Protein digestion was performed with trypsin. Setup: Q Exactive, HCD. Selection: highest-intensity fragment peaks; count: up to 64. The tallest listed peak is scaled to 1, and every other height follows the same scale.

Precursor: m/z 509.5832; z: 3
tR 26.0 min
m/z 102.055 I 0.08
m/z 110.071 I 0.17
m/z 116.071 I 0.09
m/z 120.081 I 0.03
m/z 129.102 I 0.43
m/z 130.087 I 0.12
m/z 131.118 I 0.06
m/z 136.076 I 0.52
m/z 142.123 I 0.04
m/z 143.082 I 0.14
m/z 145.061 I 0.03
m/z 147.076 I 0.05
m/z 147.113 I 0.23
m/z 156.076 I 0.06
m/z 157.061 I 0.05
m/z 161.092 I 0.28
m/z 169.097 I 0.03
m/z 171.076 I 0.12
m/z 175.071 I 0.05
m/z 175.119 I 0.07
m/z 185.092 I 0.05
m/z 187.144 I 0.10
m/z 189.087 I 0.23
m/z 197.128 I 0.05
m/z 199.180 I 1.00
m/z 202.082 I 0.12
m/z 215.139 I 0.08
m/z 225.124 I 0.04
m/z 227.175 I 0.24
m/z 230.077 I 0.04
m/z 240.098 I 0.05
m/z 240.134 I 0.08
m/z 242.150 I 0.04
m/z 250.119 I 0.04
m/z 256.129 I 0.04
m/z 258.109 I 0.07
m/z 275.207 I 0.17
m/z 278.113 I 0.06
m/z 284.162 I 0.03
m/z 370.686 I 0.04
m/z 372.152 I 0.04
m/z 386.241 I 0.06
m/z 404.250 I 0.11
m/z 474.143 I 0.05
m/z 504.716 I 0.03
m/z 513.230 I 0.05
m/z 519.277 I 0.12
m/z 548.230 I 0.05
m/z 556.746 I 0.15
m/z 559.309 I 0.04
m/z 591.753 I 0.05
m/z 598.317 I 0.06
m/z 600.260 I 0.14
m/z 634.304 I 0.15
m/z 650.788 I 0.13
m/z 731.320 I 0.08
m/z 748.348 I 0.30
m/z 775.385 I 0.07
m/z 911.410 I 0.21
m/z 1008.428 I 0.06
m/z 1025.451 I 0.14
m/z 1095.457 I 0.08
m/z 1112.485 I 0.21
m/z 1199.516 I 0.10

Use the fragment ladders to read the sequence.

The precursor has m/z 509.5832 and charge 3+, which gives a neutral mass of 1525.728 Da.

y series, C-terminal end first, starting from the mass of water plus a proton (19.018):
y1 147.113: +128.095 = K
y2 275.207: +128.094 = K
y3 404.250: +129.043 = E
y4 519.277: +115.027 = D
y5 634.304: +115.027 = D
y6 748.348: +114.044 = N
y7 911.410: +163.062 = Y
y8 1025.451: +114.041 = N
y9 1112.485: +87.034 = S
y10 1199.516: +87.031 = S
The gap from the last y ion to the whole peptide (MH+) is 327.22, which corresponds to a gap that this step does not resolve

These steps get as far as [gap 327.22]SSNYNDDEKK, leaving the gaps open.

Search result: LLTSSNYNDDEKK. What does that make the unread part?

Gap 327.22 -> LLT (327.216)
Whole peptide: calculated 1525.726 Da, measured 1525.728.

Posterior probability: 99%
What each peak is:
199.180	a2
136.076	imm. Y
129.102	y1-H2O
748.348	y6
161.092	int. TS-CO
227.175	b2
189.087	int. TS
147.113	y1
911.410	y7
1112.485	y9
275.207	y2
556.746	y9++
634.304	y5
1025.451	y8
600.260	y10++
650.788	y11++
171.076	int. TS-H2O
130.087	y1-NH3
519.277	y4
202.082	int. SN
404.250	y3
187.144	int. LT-CO
1199.516	y10
731.320	y6-NH3
1095.457	y9-NH3
102.055	imm. E
215.139	int. LT
598.317	b6-H2O
386.241	y3-H2O
278.113	int. NY
1008.428	y8-NH3
513.230	y8++
548.230	y9-NH3++
175.071	int. SS
157.061	int. SS-H2O
197.128	int. LT-H2O
474.143	int. NDDE
591.753	y10-NH3++
147.076	int. SS-CO
250.119	int. NY-CO
230.077	int. ND
504.716	y8-NH3++